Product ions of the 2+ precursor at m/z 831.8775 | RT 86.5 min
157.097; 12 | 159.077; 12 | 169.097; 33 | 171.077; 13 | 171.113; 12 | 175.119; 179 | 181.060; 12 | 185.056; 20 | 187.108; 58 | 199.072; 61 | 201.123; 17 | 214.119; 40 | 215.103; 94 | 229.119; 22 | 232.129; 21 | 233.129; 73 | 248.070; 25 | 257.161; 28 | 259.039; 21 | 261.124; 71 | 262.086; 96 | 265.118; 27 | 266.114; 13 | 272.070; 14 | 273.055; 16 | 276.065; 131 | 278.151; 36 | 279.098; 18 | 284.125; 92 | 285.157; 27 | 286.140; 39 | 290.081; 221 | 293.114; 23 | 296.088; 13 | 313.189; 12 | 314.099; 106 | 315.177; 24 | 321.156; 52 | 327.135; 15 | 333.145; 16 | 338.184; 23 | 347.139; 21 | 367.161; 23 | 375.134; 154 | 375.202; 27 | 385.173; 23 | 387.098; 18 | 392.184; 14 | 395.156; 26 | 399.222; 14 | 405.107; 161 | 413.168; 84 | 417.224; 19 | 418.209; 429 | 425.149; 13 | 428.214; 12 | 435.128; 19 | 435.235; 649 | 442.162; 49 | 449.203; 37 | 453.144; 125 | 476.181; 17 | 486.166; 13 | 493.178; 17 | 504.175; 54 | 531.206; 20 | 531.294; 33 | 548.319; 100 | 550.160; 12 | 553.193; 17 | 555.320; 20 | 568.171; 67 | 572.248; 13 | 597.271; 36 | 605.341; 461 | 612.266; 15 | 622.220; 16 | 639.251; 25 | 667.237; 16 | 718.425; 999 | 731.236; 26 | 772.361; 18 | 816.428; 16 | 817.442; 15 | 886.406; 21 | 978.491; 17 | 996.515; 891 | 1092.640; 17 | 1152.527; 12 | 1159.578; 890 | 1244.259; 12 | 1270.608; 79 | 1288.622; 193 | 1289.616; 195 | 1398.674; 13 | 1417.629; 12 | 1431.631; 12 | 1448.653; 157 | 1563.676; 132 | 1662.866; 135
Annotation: y1 +R = 175.119; y2 +Y = 338.184; y3 +P = 435.235; y4 +L = 548.319; y5 +G = 605.341; y6 +L = 718.425; y8 +YD = 996.515; y9 +Y = 1159.578; y10 +E = 1288.622; y11 +C[+57.0215] = 1448.653; y12 +D = 1563.676; b2 +VD = 215.103; b3 +C[+57.0215] = 375.134; b4 +E = 504.175; b5 +Y = 667.237; y2-NH3 = 321.156; y3-H2O = 417.224; y3-NH3 = 418.209; y4-NH3 = 531.294; y7-NH3 = 816.428; y10-H2O = 1270.608; y11-NH3 = 1431.631; b4-H2O = 486.166; a2 = 187.108; a3 = 347.139; a4 = 476.181; internal-LG = 171.113; internal-DL-CO = 201.123; internal-DL = 229.119; internal-PY-CO = 233.129; internal-DC[+57.0215]-CO = 248.070; internal-PY = 261.124; internal-C[+57.0215]E-CO = 262.086; internal-EY-CO = 265.118; internal-C[+57.0215]E-H2O = 272.070; internal-DC[+57.0215] = 276.065; internal-YD = 279.098; internal-DLG = 286.140; internal-C[+57.0215]E = 290.081; internal-EY = 293.114; internal-YY = 327.135; internal-DC[+57.0215]E-H2O = 387.098; internal-YDL = 392.184; internal-DLGL = 399.222; internal-DC[+57.0215]E = 405.107; internal-YYD = 442.162; internal-YDLG = 449.203; internal-C[+57.0215]EY = 453.144; internal-DC[+57.0215]EY = 568.171; y10 13C = 1289.616
Assignment: VDC[+57.0215]EYYDLGLPYR
Match confidence: 99%
Modified residues: carbamidomethylation on C3 | Matched intensity: 84% | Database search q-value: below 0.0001 | Observed mass: 1661.740 Da

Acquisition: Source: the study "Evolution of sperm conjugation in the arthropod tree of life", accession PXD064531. Experimental condition: organism: Cuerna striata; material: spermatostyles (pooled from several males); extract: SDS-PAGE gel slice, in-gel tryptic digest; fraction: gel slice 4. Cleaved with trypsin. Acquisition was done on Orbitrap Fusion Lumos.